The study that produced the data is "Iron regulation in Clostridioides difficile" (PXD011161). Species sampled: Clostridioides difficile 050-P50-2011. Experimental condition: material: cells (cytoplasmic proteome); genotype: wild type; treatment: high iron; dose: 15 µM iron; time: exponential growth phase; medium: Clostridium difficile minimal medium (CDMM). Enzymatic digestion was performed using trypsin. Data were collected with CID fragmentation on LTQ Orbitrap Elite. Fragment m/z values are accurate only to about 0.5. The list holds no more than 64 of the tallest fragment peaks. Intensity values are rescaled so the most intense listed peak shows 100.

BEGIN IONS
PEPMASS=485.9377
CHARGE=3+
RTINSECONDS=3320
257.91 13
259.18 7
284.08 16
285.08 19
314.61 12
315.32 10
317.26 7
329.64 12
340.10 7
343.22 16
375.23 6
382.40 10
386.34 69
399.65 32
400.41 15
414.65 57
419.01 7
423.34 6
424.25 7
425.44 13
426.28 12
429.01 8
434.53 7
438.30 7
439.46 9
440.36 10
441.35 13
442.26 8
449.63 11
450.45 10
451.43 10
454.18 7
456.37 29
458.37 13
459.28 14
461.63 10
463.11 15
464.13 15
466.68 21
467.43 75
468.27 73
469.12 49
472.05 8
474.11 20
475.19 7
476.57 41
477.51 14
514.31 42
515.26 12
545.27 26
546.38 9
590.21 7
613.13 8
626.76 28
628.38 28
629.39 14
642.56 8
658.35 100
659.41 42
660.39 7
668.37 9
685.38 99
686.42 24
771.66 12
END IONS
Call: M[Oxidation]INVALLGNPNVGK
Estimated confidence: 99%
Also possible: none found
PTMs: oxidation on M1; Chemical formula: C63H110N18O19S; Mass error: -0.2 ppm; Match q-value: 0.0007; Precursor neutral mass: 1454.791 Da
Fragment matches: 658.35: b6 | 685.38: y7 | 386.34: b7++ | 414.65: b8++ | 659.41: b6 M+1 | 514.31: y5 | 399.65: y8++ | 456.37: y9++ | 626.76: b12++ | 628.38: y6 | 545.27: b5 | 686.42: y7 M+1 | 343.22: y7++ | 629.39: y6 M+1 | 515.26: y5 M+1 | 546.38: b5 M+1 | 472.05: b9++ | 375.23: b3